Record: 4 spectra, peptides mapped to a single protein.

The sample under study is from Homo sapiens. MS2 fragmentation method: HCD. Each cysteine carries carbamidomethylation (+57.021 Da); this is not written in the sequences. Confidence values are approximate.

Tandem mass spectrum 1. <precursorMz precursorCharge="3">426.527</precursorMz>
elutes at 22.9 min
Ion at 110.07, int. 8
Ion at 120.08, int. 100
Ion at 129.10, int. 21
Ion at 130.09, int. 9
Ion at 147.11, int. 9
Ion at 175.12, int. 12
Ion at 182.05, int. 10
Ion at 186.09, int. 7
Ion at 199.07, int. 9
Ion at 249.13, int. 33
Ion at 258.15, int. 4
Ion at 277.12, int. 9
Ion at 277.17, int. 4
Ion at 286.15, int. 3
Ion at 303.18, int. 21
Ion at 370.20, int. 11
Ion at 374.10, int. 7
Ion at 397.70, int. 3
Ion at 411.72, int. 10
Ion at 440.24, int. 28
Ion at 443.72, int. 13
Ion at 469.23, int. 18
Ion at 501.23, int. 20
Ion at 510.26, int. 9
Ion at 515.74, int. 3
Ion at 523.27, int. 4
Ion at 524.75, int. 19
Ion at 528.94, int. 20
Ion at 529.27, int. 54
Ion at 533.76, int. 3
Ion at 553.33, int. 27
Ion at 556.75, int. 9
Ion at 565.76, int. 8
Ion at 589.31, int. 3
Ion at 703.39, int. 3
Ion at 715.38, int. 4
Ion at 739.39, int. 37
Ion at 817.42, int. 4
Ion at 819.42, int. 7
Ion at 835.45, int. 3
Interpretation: FEDM[Oxidation]GELHQR
P(correct): 0.99
Also possible: none
Peak labels: 175.12: y1+ | 303.18: y2+ | 440.24: y3+ | 553.33: y4+ | 277.17: y4++ | 739.39: y6+ | 370.20: y6++ | 443.72: y7++ | 501.23: y8++ | 565.76: y9++ | 277.12: b2+ | 286.15: y2-NH3+ | 411.72: y7-CH4SO++ | 469.23: y8-CH4SO++ | 556.75: y9-H2O++ | 249.13: a2+ | 110.07: imm. H | 120.08: imm. F

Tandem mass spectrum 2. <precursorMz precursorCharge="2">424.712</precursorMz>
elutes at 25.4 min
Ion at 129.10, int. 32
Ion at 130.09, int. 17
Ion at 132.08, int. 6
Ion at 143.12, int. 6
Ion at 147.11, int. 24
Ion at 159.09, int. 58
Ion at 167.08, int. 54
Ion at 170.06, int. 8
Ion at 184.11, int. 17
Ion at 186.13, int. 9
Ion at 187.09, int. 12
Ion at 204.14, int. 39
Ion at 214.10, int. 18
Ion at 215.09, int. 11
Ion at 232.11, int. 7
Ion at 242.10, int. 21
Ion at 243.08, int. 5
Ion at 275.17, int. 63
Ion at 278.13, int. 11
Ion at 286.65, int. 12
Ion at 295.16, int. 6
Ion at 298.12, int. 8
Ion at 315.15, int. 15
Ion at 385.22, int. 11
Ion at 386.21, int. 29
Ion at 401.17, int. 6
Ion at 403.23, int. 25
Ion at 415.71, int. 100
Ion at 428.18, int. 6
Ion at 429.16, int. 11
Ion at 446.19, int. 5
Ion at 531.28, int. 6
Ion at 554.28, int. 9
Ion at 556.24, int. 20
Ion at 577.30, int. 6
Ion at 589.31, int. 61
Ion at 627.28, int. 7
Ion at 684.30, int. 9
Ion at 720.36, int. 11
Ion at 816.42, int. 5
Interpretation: QMWQAGK
P(correct): 0.99
Also possible: none
Peak labels: 147.11: y1+ | 204.14: y2+ | 275.17: y3+ | 403.23: y4+ | 589.31: y5+ | 295.16: y5++ | 720.36: y6+ | 446.19: b3+ | 129.10: y1-H2O+ | 130.09: y1-NH3+ | 186.13: y2-H2O+ | 385.22: y4-H2O+ | 386.21: y4-NH3+ | 286.65: y5-NH3++ | 242.10: b2-H2O+ | 243.08: b2-NH3+ | 428.18: b3-H2O+ | 429.16: b3-NH3+ | 556.24: b4-H2O+ | 627.28: b5-H2O+ | 684.30: b6-H2O+ | 232.11: a2+ | 415.71: precursor-H2O++ | 315.15: int WQ | 159.09: imm. W

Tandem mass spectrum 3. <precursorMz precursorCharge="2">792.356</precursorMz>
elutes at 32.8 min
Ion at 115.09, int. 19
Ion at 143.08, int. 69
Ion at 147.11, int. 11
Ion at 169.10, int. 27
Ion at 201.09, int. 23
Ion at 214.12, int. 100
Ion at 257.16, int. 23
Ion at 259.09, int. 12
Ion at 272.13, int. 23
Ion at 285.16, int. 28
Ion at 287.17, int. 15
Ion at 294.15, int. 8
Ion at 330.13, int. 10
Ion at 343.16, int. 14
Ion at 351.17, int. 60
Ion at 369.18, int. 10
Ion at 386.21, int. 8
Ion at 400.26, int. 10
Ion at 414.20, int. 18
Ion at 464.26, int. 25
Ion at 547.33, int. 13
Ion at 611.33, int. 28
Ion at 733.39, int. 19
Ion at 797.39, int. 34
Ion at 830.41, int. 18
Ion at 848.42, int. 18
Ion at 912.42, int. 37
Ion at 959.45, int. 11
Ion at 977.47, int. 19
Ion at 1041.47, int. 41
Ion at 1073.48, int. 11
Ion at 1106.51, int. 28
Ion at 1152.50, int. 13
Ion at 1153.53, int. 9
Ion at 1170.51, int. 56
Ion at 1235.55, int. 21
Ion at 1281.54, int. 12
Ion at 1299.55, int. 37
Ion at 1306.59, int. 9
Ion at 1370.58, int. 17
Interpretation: AAAAEEEDGEFLGM[Oxidation]K
P(correct): 0.99
Also possible: none
Peak labels: 147.11: y1+ | 294.15: y2+ | 351.17: y3+ | 464.26: y4+ | 611.33: y5+ | 797.39: y7+ | 912.42: y8+ | 1041.47: y9+ | 1170.51: y10+ | 1299.55: y11+ | 1370.58: y12+ | 143.08: b2+ | 214.12: b3+ | 285.16: b4+ | 414.20: b5+ | 287.17: y3-CH4SO+ | 400.26: y4-CH4SO+ | 547.33: y5-CH4SO+ | 733.39: y7-CH4SO+ | 848.42: y8-CH4SO+ | 977.47: y9-CH4SO+ | 1106.51: y10-CH4SO+ | 1152.50: y10-H2O+ | 1235.55: y11-CH4SO+ | 1281.54: y11-H2O+ | 1306.59: y12-CH4SO+ | 115.09: a2+ | 257.16: a4+ | 386.21: a5+ | 201.09: int AE | 259.09: int EE | 272.13: int AAE | 330.13: int AEE | 343.16: int AAAE

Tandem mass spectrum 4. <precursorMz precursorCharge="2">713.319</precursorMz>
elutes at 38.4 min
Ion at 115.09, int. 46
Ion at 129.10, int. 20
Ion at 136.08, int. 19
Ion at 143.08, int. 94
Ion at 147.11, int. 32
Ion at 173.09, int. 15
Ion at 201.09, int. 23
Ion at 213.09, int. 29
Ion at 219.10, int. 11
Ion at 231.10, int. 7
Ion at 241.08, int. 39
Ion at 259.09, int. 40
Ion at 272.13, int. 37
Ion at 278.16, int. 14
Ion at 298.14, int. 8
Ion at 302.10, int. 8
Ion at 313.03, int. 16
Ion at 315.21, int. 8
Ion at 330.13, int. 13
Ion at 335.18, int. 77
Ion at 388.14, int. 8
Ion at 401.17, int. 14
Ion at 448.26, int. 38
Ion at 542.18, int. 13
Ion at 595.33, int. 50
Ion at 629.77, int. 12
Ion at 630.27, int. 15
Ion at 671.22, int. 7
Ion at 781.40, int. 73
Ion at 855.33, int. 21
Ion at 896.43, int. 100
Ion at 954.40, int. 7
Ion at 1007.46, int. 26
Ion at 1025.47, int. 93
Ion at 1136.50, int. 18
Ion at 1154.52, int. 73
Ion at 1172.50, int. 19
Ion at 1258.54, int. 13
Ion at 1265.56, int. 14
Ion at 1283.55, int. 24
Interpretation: AAEEEDGEFLGMK
P(correct): 0.99
Also possible: none
Peak labels: 147.11: y1+ | 278.16: y2+ | 335.18: y3+ | 448.26: y4+ | 595.33: y5+ | 781.40: y7+ | 896.43: y8+ | 1025.47: y9+ | 1154.52: y10+ | 1283.55: y11+ | 143.08: b2+ | 272.13: b3+ | 401.17: b4+ | 129.10: y1-H2O+ | 1007.46: y9-H2O+ | 1136.50: y10-H2O+ | 1265.56: y11-H2O+ | 115.09: a2+ | 173.09: int AE-CO | 201.09: int AE | 231.10: int EE-CO | 241.08: int EE-H2O | 259.09: int EE | 302.10: int EDG | 330.13: int AEE | 388.14: int EEE

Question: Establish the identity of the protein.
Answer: Protein YIPF3 (YIPF3, Q9GZM5).

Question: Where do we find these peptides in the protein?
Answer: FEDMGELHQR (47-56), AAAAEEEDGEFLGMK (69-83), AAEEEDGEFLGMK (71-83), QMWQAGK (96-102).

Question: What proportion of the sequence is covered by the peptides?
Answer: 9% coverage, from 32 of 350 residues.